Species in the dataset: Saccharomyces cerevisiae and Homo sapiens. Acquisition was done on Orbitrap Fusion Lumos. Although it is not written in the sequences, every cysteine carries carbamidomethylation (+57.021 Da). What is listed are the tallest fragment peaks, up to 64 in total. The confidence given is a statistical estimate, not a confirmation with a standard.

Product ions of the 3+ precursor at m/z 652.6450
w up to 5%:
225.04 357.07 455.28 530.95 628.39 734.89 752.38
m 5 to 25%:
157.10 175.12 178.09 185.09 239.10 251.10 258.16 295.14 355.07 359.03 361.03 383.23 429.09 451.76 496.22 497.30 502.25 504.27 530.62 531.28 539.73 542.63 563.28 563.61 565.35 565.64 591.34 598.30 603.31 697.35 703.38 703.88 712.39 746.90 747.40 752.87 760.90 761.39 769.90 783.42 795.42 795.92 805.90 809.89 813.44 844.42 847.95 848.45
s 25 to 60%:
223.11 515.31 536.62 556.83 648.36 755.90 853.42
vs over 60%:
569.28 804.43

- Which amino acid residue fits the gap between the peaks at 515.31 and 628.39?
  The two peaks differ by 113.08; this matches leucine or isoleucine (L/I), residue mass 113.08.

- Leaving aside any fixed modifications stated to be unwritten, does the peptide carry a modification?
  Yes, it bears phosphorylation on S7.

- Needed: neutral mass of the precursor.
  That works out to 1954.913 Da: (m/z − 1.00728) × 3.

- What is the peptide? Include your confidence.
  - YSPSQNS(ph)PIHHIPSRR, near certain

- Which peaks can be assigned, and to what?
  804.43 [y14-H3PO4++], 569.28 [y14+++], 223.11 [a2], 755.90 [y13-H3PO4++], 556.83 [y9++], 648.36 [y11-H3PO4++], 853.42 [y14++], 515.31 [y4], 251.10 [b2], 175.12 [y1], 712.39 [y12-H3PO4++], 451.76 [y7++], 591.34 [y10-H3PO4++], 848.45 [y15-H3PO4++ isotope], 185.09 [SP internal], 157.10 [SP-CO internal], 847.95 [y15-H3PO4++], 598.30 [y15+++], 383.23 [y6++], 258.16 [y4++], 497.30 [y4-H2O], 752.87 [y12-NH3++], 697.35 [y11++], 844.42 [y14-H2O++], 628.39 [y5]